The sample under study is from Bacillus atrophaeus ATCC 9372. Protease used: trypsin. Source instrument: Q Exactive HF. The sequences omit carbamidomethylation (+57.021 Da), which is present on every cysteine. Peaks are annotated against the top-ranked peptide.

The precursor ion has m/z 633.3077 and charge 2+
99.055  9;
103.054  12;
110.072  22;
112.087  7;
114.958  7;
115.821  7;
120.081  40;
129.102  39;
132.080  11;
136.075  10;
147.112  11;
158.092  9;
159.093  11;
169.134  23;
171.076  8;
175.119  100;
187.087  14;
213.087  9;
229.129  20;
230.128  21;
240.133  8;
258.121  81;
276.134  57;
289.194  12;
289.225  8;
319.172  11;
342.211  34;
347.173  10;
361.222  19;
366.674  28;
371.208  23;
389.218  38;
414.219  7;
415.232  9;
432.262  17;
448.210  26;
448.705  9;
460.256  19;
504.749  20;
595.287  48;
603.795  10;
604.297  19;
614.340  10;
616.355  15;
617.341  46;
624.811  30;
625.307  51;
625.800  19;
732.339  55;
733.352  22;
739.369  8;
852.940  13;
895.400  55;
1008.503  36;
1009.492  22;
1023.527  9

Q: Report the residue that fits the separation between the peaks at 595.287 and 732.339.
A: The step is 137.052; histidine (H) has residue mass 137.059 and matches it.

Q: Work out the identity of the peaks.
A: 110.072 [Imm-H], 112.087 [Imm-R-NH3], 120.081 [Imm-F], 136.075 [Imm-Y], 158.092 [y1-NH3], 159.093 [Imm-W], 175.119 [y1], 230.128 [a2], 258.121 [b2], 319.172 [y3], 366.674 [y6^2], 371.208 [b3], 448.210 [y4], 504.749 [y8^2], 595.287 [y5], 732.339 [y6], 895.400 [y7], 1008.503 [y8]

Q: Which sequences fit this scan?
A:
  AWLYHFESGR | 99%

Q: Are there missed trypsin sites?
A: It has none.

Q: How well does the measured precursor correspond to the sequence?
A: Theory gives m/z 633.3067; the error is then +1.5 ppm.